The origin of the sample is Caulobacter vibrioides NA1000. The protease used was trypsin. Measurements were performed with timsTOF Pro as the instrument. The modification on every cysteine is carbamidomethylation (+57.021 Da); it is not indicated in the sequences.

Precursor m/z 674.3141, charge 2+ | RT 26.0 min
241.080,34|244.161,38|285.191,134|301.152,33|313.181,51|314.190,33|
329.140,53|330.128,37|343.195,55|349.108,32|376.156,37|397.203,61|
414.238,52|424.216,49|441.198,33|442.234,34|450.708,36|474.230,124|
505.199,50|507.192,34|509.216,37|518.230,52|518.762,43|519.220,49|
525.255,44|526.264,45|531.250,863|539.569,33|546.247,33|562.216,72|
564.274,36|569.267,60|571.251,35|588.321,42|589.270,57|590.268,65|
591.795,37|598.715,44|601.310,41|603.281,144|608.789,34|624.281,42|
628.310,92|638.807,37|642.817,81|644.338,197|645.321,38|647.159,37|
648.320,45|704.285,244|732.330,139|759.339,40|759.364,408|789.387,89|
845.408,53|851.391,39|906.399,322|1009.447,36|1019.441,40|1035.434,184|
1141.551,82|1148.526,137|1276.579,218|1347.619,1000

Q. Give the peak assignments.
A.
* 285.191 = a4
* 313.181 = b4
* 376.156 = int M[Oxidation]DI
* 414.238 = a5
* 424.216 = b5-H2O
* 442.234 = b5
* 474.230 = y4
* 505.199 = int LEM[Oxidation]D
* 509.216 = y9-H2O++
* 518.230 = y9++
* 531.250 = y5
* 571.251 = b6-H2O
* 589.270 = b6
* 603.281 = y11++
* 638.807 = y12++
* 644.338 = y6
* 704.285 = b7
* 759.364 = y7
* 906.399 = y8
* 1035.434 = y9
* 1141.551 = y11-CH4SO
* 1148.526 = y10
* 1276.579 = y12
* 1347.619 = precursor

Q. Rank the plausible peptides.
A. AAGLEM[Oxidation]DIGPDSR, 0.99

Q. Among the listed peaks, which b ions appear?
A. b4, b5, b6 and b7.